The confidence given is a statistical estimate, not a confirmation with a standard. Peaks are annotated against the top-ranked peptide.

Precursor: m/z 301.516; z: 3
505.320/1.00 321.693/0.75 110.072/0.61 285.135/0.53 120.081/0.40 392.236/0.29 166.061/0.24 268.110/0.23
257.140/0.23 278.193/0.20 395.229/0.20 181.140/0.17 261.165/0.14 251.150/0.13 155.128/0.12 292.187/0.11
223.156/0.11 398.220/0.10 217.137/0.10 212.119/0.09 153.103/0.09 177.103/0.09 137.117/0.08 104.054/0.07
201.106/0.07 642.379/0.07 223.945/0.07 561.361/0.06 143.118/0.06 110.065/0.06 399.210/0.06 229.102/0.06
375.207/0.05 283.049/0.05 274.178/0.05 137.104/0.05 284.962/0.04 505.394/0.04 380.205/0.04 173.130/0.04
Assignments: immonium H = 110.07 | immonium F = 120.08 | y1 = 181.14 | int(HI-CO) = 223.16 | int(HI) = 251.15 | int(FH-CO) = 257.14 | y2 = 278.19 | int(FH) = 285.14 | y5^2 = 321.69 | y3-NH3 = 375.21 | b3-H2O = 380.21 | y3 = 392.24 | y6^2 = 395.23 | b3 = 398.22 | y4 = 505.32 | y5 = 642.38
Putative peptide: IFHINPR[Label:13C(6)]
Confidence: 0.99
Mods: a heavy SILAC label on R7
Calculated monoisotopic mass: 901.5229 Da
Share of listed intensity explained: 70%
Protein's organism: Homo sapiens
Residues whose order the peaks leave open: none

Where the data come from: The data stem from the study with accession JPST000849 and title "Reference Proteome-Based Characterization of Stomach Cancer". Material from Homo sapiens was analysed. Recorded for this sample: strain: SNU-1; material: cells; health: stomach cancer; fraction: fraction 7. Proteins were digested with trypsin. The instrument was Q Exactive, and the fragmentation method was HCD.